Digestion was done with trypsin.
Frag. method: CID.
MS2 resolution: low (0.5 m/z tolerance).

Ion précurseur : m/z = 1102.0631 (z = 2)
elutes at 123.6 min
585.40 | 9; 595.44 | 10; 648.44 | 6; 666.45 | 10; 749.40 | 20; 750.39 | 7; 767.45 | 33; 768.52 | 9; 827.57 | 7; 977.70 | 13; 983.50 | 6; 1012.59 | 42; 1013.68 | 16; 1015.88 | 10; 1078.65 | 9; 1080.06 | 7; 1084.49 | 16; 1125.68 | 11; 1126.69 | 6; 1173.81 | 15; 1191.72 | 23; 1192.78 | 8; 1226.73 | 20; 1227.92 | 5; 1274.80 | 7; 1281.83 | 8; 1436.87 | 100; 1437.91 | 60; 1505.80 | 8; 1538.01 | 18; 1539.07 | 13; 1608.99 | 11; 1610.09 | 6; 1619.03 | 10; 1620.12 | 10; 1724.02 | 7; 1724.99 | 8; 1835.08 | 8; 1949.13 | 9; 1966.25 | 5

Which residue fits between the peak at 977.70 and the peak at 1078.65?
Taking the difference yields 100.95, in agreement with threonine (T), residue mass 101.05.

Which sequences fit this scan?
THLQDATPLTLGQEISGWVH - 0.99

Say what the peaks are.
585.40 (y_5), 827.57 (y_7), 1012.59 (y_9), 1125.68 (y_10), 1226.73 (y_11), 1436.87 (y_13), 1538.01 (y_14), 1608.99 (y_15), 1724.02 (y_16), 595.44 (b_5), 666.45 (b_6), 767.45 (b_7), 977.70 (b_9), 1078.65 (b_10), 1191.72 (b_11), 1505.80 (b_14), 1619.03 (b_15), 1949.13 (b_18), 1835.08 (y_17-NH3), 648.44 (b_6-H2O), 749.40 (b_7-H2O), 1173.81 (b_11-H2O), 768.52 (b_7 M+1), 1013.68 (y_9 M+1), 1126.69 (y_10 M+1), 1192.78 (b_11 M+1), 1227.92 (y_11 M+1), 1437.91 (y_13 M+1), 1539.07 (y_14 M+1), 1610.09 (y_15 M+1), 1620.12 (b_15 M+1), 1724.99 (y_16 M+1)

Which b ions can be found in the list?
b5, b6, b7, b9, b10, b11, b14, b15 and b18.

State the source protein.
Fumarate hydratase class II (fumC, P07343), residues 185 to 204.

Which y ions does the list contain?
y5, y7, y9, y10, y11, y13, y14, y15 and y16.

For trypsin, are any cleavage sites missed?
Count: 0.